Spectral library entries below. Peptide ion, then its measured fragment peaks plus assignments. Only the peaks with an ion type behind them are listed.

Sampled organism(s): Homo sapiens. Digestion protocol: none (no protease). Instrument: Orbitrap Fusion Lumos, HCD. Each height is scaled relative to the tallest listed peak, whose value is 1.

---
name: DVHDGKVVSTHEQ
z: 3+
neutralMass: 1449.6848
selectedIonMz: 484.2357
mzs: [110.071, 130.050, 147.077, 186.124, 187.108, 215.102, 253.093, 258.108, 267.109, 276.118, 326.145, 326.656, 352.162, 367.186, 376.191, 412.870, 413.177, 425.213, 438.210, 455.188, 467.189, 478.561, 514.225, 524.209, 550.273, 579.290, 583.248, 588.293, 601.258, 618.801, 652.304, 652.816, 682.316, 700.326, 733.359, 751.367, 799.393]
intensities: [0.38, 0.16, 0.21, 0.07, 0.72, 0.11, 0.23, 0.23, 0.08, 0.08, 0.09, 0.07, 0.26, 0.18, 0.15, 0.46, 0.31, 0.10, 0.21, 0.24, 0.24, 0.09, 0.23, 0.14, 0.19, 0.07, 0.10, 0.13, 1.00, 0.35, 0.48, 0.07, 0.11, 0.71, 0.14, 0.13, 0.15]
label: ["Imm-H", "y(1)-NH3", "y(1)", "internal GK", "a(2)", "b(2)", "internal HD", "y(2)-H2O", "internal HE", "y(2)", "internal STH", "b(6) 2+", "b(3)", "b(7)-H2O 2+", "b(7) 2+", "y(11) 3+", "y(3)", "internal VSTH", "internal HDGK", "internal STHE", "b(4)", "parent-NH3 3+", "y(4)", "b(5)", "y(10) 2+", "b(11)-H2O 2+", "y(5)-H2O", "b(11) 2+", "y(5)", "y(11) 2+", "b(6)", "b(12) 2+", "y(6)-H2O", "y(6)", "b(7)-H2O", "b(7)", "y(7)"]
Estimated confidence: 99%

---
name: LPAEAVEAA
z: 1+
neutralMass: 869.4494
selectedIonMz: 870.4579
mzs: [143.081, 183.149, 211.144, 272.124, 282.181, 298.139, 300.155, 369.177, 371.192, 383.229, 411.224, 454.265, 468.245, 482.260, 553.334, 581.329, 597.288, 710.371, 739.366, 757.370, 781.408]
intensities: [0.08, 0.17, 0.20, 0.12, 0.08, 0.71, 0.19, 1.00, 0.12, 0.15, 0.44, 0.31, 0.66, 0.58, 0.55, 0.35, 0.34, 0.28, 0.07, 0.28, 0.09]
label: ["y(2)-H2O", "a(2)", "b(2)", "y(3)-H2O", "b(3)", "internal PAE", "internal EAV", "internal PAEA", "y(4)-H2O", "a(4)", "b(4)", "a(5)", "internal PAEAV", "b(5)", "a(6)", "b(6)", "internal PAEAVE", "b(7)", "y(8)-H2O", "y(8)", "b(8)"]
Estimated confidence: 99%

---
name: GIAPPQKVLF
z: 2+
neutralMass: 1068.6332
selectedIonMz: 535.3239
mzs: [120.081, 143.118, 166.086, 171.113, 242.150, 279.171, 366.228, 451.266, 453.282, 550.334, 566.366, 663.420, 692.407, 731.437, 773.469, 791.477, 899.534, 904.563]
intensities: [0.73, 0.78, 0.96, 0.80, 0.35, 0.25, 0.24, 0.39, 0.16, 0.30, 0.22, 0.40, 0.21, 1.00, 0.17, 0.96, 0.15, 0.35]
label: ["Imm-F", "a(2)", "y(1)", "b(2)", "b(3)", "y(2)", "y(6) 2+", "internal PPQK", "internal PQKV", "internal PPQKV", "internal PQKVL", "internal PPQKVL", "b(7)", "y(6)", "b(8)-H2O", "b(8)", "y(8)", "b(9)"]
Estimated confidence: 99%

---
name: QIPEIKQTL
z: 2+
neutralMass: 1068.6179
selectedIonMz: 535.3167
mzs: [132.102, 199.108, 214.155, 224.139, 225.123, 227.102, 233.149, 242.150, 242.186, 243.134, 340.186, 343.198, 344.181, 358.206, 361.208, 370.245, 405.740, 414.745, 468.281, 471.292, 489.303, 526.309, 584.380, 596.340, 602.387, 691.411, 697.388, 709.423, 713.423, 731.430, 810.472, 828.483]
intensities: [0.05, 0.03, 0.94, 0.17, 0.04, 0.16, 0.06, 0.21, 0.08, 0.03, 0.13, 0.03, 0.04, 0.02, 0.02, 0.02, 0.06, 0.58, 0.17, 0.03, 0.16, 0.11, 0.03, 0.20, 0.15, 0.02, 0.18, 0.05, 0.03, 0.06, 0.10, 1.00]
label: ["y(1)", "internal PE-CO", "a(2)", "b(2)-H2O", "b(2)-NH3", "internal PE", "y(2)", "b(2)", "internal IK", "internal EI", "internal IPE", "y(3)-H2O", "y(3)-NH3", "internal KQT", "y(3)", "internal IKQ", "y(7)-H2O 2+", "y(7) 2+", "internal PEIK", "y(4)-H2O", "y(4)", "parent-H2O 2+", "y(5)-H2O", "internal PEIKQ", "y(5)", "b(6)-H2O", "internal PEIKQT", "b(6)", "y(6)-H2O", "y(6)", "y(7)-H2O", "y(7)"]
Estimated confidence: 99%

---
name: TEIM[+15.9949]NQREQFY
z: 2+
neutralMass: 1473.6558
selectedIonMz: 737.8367
mzs: [120.081, 136.076, 182.081, 203.103, 231.098, 240.098, 258.109, 261.127, 329.150, 344.182, 439.198, 491.217, 509.738, 573.764, 725.323, 742.352, 853.380, 870.412, 889.423, 954.465, 967.428, 984.454, 990.471, 1018.462, 1067.491, 1082.522, 1114.456, 1118.531, 1129.494, 1131.489, 1146.520, 1180.576, 1244.576]
intensities: [0.65, 0.13, 0.23, 0.47, 1.00, 0.07, 0.06, 0.08, 0.39, 0.21, 0.07, 0.10, 0.09, 0.11, 0.07, 0.29, 0.08, 0.21, 0.11, 0.06, 0.14, 0.68, 0.07, 0.17, 0.38, 0.21, 0.09, 0.10, 0.06, 0.43, 0.41, 0.28, 0.22]
label: ["Imm-F", "Imm-Y", "y(1)", "a(2)", "b(2)", "internal EQ-H2O", "internal EQ", "internal IM[+15.9949]", "y(2)", "b(3)", "y(3)-H2O", "b(4)", "b(8) 2+", "b(9) 2+", "y(5)-NH3", "y(5)", "y(6)-NH3", "y(6)", "b(7)", "b(8)-CH4SO", "y(7)-NH3", "y(7)", "a(8)", "b(8)", "y(8)-CH4SO", "b(9)-CH4SO", "y(8)-NH3", "a(9)", "b(9)-NH3", "y(8)", "b(9)", "y(9)-CH4SO", "y(9)"]
Estimated confidence: 99%

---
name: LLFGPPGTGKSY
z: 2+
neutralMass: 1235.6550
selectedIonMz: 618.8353
mzs: [120.081, 127.087, 136.076, 155.081, 182.081, 186.124, 199.181, 227.176, 318.181, 403.706, 431.266, 441.244, 454.229, 538.300, 612.298, 709.352, 806.405, 863.425, 992.478, 1010.495]
intensities: [0.74, 0.13, 1.00, 0.14, 0.17, 0.08, 0.78, 0.51, 0.07, 0.56, 0.07, 0.06, 0.08, 0.11, 0.07, 0.37, 0.82, 0.52, 0.10, 0.54]
label: ["Imm-F", "internal GP-CO", "Imm-Y", "internal GP", "y(1)", "internal GK", "a(2)", "b(2)", "internal LFG", "y(8) 2+", "b(4)", "internal PGTGK", "y(4)", "internal PPGTGK", "y(6)", "y(7)", "y(8)", "y(9)", "y(10)-H2O", "y(10)"]
Estimated confidence: 99%